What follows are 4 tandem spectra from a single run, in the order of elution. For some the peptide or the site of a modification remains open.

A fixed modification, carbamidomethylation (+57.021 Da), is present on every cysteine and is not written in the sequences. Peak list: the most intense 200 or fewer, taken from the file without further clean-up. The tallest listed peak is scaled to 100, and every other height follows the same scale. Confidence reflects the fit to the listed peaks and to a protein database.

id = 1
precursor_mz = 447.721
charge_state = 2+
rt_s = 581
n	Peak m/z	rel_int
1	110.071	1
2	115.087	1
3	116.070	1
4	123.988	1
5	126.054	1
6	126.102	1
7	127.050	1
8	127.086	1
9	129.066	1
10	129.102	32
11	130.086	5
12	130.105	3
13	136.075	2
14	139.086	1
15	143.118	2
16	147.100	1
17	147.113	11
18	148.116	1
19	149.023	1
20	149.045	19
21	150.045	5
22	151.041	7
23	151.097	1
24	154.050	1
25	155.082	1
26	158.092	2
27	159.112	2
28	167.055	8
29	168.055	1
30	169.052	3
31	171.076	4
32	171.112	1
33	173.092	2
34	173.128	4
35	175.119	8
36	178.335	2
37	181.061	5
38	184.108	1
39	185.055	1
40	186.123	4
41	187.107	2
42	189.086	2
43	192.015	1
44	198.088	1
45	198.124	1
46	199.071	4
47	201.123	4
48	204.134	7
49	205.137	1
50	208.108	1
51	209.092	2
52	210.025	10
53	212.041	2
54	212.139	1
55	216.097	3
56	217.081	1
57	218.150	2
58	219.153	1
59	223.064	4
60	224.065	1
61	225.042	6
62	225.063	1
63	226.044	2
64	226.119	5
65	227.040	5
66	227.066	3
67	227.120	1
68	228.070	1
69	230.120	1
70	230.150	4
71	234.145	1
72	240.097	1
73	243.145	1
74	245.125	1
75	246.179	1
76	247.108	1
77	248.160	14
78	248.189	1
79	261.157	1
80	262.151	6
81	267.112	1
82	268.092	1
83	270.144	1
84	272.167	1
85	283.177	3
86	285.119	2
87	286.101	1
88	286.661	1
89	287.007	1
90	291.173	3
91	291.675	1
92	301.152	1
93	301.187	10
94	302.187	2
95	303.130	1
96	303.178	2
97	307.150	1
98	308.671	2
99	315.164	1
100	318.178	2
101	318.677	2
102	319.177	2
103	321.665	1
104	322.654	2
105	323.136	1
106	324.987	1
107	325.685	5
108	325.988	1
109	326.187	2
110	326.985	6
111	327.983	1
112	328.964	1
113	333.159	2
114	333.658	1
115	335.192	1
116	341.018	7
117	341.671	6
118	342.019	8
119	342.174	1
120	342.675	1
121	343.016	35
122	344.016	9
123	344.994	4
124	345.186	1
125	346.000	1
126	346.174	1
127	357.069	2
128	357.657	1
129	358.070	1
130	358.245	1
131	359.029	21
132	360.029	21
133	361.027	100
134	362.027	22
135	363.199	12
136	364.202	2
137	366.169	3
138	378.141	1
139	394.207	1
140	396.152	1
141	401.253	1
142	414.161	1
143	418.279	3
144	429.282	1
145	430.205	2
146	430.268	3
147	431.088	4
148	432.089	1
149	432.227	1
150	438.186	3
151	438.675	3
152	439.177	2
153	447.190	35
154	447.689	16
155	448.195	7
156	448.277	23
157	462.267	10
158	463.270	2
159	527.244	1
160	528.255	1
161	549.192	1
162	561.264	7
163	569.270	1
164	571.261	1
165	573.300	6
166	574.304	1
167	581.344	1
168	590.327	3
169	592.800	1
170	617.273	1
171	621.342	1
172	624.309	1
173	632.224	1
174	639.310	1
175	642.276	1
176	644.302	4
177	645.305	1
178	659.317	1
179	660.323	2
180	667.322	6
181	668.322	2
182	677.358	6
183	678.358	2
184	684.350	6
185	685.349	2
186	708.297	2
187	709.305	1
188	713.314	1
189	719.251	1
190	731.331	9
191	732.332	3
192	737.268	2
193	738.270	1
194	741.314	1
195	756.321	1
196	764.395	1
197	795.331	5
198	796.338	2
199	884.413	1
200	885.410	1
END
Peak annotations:
* 175.119 = y1 +R
* 262.151 = y2 +S
* 363.199 = y3 +T
* 462.267 = y4 +V
* 590.327 = y5 +Q
* 677.358 = y6 +S
* 764.395 = y7 +S
* 217.081 = b2 +ES
* 158.092 = y1-17
* 245.125 = y2-17
* 345.186 = y3-18
* 346.174 = y3-17
* 573.300 = y5-17
* 286.661 = y5-18(2+)
* 660.323 = y6-17
* 199.071 = b2-18
* 286.101 = b3-18
* 414.161 = b4-18
* 189.086 = a2
* 364.202 = y3+i
* 463.270 = y4+i
* 574.304 = y5-17+i
* 678.358 = y6+i
Proposed peptides:
#1 ESSQVTSR isolated at M+1 | good, 90%

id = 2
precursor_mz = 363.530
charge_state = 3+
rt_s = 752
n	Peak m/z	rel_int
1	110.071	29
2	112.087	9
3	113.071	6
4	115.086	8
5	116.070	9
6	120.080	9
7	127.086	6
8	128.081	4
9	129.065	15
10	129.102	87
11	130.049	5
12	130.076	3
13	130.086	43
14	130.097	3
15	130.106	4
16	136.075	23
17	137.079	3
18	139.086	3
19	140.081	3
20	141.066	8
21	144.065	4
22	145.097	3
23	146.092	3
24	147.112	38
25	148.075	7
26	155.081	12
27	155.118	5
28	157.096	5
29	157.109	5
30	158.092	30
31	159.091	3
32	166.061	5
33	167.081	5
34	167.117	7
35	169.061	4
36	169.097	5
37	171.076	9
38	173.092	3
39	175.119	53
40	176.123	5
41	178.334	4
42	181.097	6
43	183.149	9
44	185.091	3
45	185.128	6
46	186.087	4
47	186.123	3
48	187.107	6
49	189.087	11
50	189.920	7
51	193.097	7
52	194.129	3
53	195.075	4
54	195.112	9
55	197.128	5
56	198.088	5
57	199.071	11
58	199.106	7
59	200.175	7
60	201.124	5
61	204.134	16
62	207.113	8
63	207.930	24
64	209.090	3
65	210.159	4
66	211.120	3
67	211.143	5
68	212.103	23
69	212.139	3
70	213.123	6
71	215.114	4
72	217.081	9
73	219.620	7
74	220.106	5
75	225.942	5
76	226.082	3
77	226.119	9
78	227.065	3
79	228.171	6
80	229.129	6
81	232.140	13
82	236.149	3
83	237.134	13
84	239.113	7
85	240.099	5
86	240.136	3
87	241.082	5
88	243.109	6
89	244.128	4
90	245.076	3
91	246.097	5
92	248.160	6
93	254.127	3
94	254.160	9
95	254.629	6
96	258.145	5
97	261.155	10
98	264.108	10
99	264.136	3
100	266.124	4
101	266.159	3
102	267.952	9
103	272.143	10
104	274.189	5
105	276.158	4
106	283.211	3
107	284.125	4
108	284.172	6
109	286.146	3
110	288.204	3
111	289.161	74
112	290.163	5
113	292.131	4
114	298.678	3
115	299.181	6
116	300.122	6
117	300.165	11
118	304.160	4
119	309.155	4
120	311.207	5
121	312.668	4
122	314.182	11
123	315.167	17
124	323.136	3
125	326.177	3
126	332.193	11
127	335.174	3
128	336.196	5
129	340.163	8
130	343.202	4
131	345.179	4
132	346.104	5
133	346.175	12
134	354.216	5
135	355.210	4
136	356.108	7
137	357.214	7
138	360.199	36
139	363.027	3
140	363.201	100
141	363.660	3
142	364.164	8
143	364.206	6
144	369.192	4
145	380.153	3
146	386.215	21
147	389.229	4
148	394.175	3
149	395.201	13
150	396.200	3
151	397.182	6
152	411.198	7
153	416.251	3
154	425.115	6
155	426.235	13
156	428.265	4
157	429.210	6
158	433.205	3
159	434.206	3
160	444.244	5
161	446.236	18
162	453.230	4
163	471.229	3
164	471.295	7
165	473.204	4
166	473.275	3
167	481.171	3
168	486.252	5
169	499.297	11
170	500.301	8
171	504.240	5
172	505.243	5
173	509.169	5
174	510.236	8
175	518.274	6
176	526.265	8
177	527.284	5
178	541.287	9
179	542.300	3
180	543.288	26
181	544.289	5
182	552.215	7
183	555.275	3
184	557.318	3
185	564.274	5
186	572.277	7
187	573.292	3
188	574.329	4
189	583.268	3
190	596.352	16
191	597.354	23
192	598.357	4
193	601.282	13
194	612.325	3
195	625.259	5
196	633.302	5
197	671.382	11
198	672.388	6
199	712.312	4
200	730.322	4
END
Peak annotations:
* 147.112 = y1 +K
* 204.134 = y2 +G
* 332.193 = y3 +Q
* 446.236 = y4 +N
* 543.288 = y5 +P
* 272.143 = y5(2+)
* 228.171 = b2 +KV
* 444.244 = b4 +DT
* 129.102 = y1-18
* 130.086 = y1-17
* 186.123 = y2-18
* 187.107 = y2-17
* 314.182 = y3-18
* 315.167 = y3-17
* 429.210 = y4-17
* 526.265 = y5-17
* 210.159 = b2-18
* 211.143 = b2-17
* 426.235 = b4-18
* 527.284 = b5-18
* 312.668 = b6-18(2+)
* 200.175 = a2
* 416.251 = a4
* 544.289 = parent(2+)
Proposed peptides:
#1 KVDTTPNQGK isolated at M+1 | firm, 99%

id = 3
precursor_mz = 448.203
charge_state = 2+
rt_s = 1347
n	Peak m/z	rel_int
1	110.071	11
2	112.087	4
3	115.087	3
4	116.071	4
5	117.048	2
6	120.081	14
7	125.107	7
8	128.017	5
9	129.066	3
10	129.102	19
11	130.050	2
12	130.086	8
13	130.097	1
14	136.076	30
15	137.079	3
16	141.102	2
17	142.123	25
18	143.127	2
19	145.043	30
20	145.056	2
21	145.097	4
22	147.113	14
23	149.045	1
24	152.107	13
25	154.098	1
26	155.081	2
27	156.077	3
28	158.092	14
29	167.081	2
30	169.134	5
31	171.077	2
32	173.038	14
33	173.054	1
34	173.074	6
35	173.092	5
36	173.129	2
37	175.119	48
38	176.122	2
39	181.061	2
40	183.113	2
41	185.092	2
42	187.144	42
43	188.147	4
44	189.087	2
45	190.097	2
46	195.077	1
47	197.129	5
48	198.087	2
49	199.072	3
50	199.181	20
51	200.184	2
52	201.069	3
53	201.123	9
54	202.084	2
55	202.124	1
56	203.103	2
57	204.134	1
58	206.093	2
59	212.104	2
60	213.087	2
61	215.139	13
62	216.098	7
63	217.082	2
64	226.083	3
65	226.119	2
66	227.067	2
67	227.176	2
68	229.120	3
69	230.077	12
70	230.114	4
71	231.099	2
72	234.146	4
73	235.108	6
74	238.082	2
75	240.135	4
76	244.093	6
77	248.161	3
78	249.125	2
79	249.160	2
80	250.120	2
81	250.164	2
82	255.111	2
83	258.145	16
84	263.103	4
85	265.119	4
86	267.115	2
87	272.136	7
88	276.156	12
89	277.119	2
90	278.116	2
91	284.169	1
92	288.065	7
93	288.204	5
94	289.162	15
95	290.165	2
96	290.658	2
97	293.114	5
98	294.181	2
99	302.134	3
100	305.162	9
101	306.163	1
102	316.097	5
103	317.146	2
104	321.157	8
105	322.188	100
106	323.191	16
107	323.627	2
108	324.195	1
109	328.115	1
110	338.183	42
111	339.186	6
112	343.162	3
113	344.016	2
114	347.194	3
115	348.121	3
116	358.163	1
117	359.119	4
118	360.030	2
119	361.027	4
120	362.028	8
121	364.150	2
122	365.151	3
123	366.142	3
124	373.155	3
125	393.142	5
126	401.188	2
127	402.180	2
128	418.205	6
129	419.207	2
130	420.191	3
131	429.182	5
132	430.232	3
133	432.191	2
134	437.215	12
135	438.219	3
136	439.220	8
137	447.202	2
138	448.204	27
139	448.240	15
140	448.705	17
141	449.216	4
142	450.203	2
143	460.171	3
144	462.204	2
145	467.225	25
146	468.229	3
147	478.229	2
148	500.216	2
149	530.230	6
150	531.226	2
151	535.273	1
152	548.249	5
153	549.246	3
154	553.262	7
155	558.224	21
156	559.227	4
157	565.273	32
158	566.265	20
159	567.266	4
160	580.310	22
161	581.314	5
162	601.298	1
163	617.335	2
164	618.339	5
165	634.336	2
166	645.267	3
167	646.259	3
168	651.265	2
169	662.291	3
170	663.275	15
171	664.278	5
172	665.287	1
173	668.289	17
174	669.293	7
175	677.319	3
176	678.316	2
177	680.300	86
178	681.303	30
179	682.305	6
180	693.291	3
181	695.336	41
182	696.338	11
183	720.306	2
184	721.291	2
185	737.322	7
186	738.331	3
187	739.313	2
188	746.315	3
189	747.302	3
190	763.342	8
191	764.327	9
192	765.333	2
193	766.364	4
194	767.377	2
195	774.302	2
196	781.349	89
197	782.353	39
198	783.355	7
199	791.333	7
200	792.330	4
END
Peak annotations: none
Proposed peptides: unknown

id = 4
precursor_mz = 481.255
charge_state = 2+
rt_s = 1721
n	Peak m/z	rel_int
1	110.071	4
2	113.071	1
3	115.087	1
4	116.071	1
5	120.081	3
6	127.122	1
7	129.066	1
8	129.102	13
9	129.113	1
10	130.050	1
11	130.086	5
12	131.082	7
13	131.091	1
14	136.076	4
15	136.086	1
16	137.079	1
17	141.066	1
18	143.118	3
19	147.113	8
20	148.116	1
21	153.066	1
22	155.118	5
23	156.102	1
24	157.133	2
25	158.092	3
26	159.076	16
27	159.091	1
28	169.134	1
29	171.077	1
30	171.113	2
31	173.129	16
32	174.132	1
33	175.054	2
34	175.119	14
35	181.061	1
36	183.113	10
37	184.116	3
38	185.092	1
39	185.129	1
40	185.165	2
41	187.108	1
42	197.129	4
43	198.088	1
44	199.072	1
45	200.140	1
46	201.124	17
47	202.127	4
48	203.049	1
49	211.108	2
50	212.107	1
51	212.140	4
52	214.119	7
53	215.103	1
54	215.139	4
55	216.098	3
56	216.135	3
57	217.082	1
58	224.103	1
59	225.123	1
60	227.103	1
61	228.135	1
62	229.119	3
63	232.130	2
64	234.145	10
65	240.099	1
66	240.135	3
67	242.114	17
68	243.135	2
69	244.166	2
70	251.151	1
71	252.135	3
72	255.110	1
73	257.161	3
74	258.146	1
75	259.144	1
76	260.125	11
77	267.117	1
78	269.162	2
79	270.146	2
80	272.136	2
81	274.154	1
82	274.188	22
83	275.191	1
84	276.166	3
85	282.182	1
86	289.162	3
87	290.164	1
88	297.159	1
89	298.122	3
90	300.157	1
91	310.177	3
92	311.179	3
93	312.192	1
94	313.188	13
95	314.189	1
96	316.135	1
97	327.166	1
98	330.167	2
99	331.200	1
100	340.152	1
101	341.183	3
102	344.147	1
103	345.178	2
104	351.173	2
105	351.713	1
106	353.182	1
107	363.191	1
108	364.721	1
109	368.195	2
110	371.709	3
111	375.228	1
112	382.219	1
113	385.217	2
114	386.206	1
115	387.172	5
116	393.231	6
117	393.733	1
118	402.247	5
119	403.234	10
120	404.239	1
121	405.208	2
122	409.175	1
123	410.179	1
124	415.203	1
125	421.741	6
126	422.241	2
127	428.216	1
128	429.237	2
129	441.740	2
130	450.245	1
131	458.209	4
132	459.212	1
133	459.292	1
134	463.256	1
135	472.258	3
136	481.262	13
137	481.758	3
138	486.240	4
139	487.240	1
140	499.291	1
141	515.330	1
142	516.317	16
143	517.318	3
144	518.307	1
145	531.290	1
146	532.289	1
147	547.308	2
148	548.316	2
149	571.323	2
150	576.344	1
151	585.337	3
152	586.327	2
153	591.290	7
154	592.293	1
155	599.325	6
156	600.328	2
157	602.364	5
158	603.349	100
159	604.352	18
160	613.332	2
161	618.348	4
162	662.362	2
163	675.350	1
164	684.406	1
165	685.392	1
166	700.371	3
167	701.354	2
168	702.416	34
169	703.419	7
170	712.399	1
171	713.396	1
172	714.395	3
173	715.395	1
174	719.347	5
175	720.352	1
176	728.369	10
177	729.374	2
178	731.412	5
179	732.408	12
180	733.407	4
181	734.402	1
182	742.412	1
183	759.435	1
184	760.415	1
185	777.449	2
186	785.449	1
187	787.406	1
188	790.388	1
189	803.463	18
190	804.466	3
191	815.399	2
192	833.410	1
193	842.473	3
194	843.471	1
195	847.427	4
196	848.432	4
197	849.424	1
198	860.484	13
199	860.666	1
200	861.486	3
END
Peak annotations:
* 147.113 = y1 +K
* 234.145 = y2 +S
* 363.191 = y3 +E
* 547.308 = y5 +AL
* 618.348 = y6 +A
* 415.203 = b4
* 486.240 = b5 +A
* 599.325 = b6 +L
* 728.369 = b7 +E
* 815.399 = b8 +S
* 129.102 = y1-18
* 130.086 = y1-17
* 216.135 = y2-18
* 345.178 = y3-18
* 422.241 = b5-64
* 700.371 = a7
* 787.406 = a8
* 131.091 = y1-17+i
* 148.116 = y1+i
* 487.240 = b5+i
* 600.328 = b6+i
* 729.374 = b7+i
Proposed peptides:
#1 M(+15.99)T(-18.01)IAALESK | tentative, 40%
#2 none of these | tentative, 60%

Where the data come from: The sample was taken from Homo sapiens. Sample details: strain: HEK293T; material: cells; genotype: control vector; treatment: control (empty vector); extract: anti-Flag immunoprecipitation. The protein sample was treated with trypsin for digestion. Acquired on Orbitrap Fusion Lumos with HCD.